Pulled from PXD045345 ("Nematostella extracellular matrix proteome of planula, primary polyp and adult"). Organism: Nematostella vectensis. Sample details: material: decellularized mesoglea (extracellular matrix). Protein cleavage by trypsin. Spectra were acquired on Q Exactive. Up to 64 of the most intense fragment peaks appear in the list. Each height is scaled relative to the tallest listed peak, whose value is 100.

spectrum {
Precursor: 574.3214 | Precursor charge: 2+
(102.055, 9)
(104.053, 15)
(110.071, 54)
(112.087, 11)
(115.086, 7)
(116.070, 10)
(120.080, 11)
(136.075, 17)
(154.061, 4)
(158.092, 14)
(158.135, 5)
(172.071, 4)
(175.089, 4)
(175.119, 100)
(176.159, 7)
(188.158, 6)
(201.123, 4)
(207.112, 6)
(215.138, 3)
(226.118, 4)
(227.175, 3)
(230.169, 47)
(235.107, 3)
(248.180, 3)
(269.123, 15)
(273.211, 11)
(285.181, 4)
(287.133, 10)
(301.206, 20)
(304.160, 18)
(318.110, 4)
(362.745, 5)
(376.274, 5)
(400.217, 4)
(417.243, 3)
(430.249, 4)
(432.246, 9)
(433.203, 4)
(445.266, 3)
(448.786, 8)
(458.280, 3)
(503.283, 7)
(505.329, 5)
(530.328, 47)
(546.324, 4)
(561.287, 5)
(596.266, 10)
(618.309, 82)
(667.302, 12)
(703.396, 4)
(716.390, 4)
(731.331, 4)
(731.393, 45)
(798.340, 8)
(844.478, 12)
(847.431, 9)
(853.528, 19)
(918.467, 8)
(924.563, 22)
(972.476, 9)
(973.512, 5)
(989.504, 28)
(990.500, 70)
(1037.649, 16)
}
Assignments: y1 +R 175.119 | y2 +E 304.160 | y3 +I 417.243 | y4 +L 530.328 | y6 +AD 716.390 | y7 +M 847.431 | b1 +[TMT6plex]-A 301.206 | b2 +M 432.246 | b3 +A 503.283 | b4 +D 618.309 | b5 +L 731.393 | b6 +I 844.478 | b7 +E 973.512 | y1-17 158.092 | y2-17 287.133 | y3-17 400.217 | a1 273.211 | a5 703.396 | int LI 227.175 | int MAD 318.110 | Imm-E 102.055 | Imm-M 104.053 | Imm-R-17 112.087 | whole tag 230.169
Ranking:
  [TMT6plex]-AMADLIER: confident, 99%
PTMs: a TMT 6/10/11-plex tag on the N-terminus
Chemical formula: C46[13C]4H87N12[15N]O15S
Theoretical neutral mass: 1146.6270 Da
Error: +1.1 ppm
Bond coverage: 7 of 7
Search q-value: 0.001
Stretches of unproven order: none